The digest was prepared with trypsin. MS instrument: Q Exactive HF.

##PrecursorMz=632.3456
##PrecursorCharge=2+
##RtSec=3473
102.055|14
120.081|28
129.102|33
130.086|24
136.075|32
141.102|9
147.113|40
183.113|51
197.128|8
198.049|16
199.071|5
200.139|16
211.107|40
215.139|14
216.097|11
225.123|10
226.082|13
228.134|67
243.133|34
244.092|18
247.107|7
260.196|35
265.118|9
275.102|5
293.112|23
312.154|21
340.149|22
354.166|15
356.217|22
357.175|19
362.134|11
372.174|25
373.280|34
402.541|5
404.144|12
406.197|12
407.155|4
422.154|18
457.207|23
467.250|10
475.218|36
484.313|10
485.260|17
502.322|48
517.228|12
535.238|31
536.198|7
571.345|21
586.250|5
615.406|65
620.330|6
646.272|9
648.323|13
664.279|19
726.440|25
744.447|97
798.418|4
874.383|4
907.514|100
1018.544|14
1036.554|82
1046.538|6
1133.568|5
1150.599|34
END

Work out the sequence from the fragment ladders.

Precursor (2+) at m/z 632.3456: neutral mass 1262.677 Da.

Beginning at water plus a proton (19.018), read the y ions from the C-terminus:
y1 147.113: +128.095 = K
y2 260.196: +113.083 = L/I
y3 373.280: +113.084 = L/I
y4 502.322: +129.042 = E
y5 615.406: +113.084 = L/I
y6 744.447: +129.041 = E
y7 907.514: +163.067 = Y
y8 1036.554: +129.040 = E
y9 1150.599: +114.045 = N
Interval from the last y ion to the full peptide (MH+): 113.08 = L/I

Take a proton (1.007) as the start and read the b series from the N-terminus:
b2 228.134: +227.127 = possibly A + R, or L/I + N, or Q + V
b3 357.175: +129.041 = E

We match the spectrum to LNEYEIELLK, calculated mass 1262.676 Da. These steps cannot tell L from I.

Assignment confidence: firm, 99%
What each peak is: 907.514 -> y7; 744.447 -> y6; 1036.554 -> y8; 228.134 -> b2; 615.406 -> y5; 502.322 -> y4; 211.107 -> b2-NH3; 147.113 -> y1; 260.196 -> y2; 373.280 -> y3; 1150.599 -> y9; 243.133 -> int EI; 129.102 -> y1-H2O; 136.075 -> imm Y; 535.238 -> int EYEI; 726.440 -> y6-H2O; 372.174 -> int EIE; 130.086 -> y1-NH3; 293.112 -> int EY; 356.217 -> int IEL; 340.149 -> b3-NH3; 357.175 -> b3; 244.092 -> int NE; 422.154 -> int EYE; 485.260 -> int EIEL; 200.139 -> a2; 354.166 -> int EIE-H2O; 215.139 -> int EI-CO; 1018.544 -> y8-H2O; 102.055 -> imm E; 226.082 -> int NE-H2O; 406.197 -> int YEI; 404.144 -> int EYE-H2O; 216.097 -> int NE-CO; 484.313 -> y4-H2O; 225.123 -> int EI-H2O; 265.118 -> int EY-CO; 536.198 -> int NEYE; 1133.568 -> y9-NH3; 275.102 -> int EY-H2O; 874.383 -> b7-NH3; 407.155 -> int NEY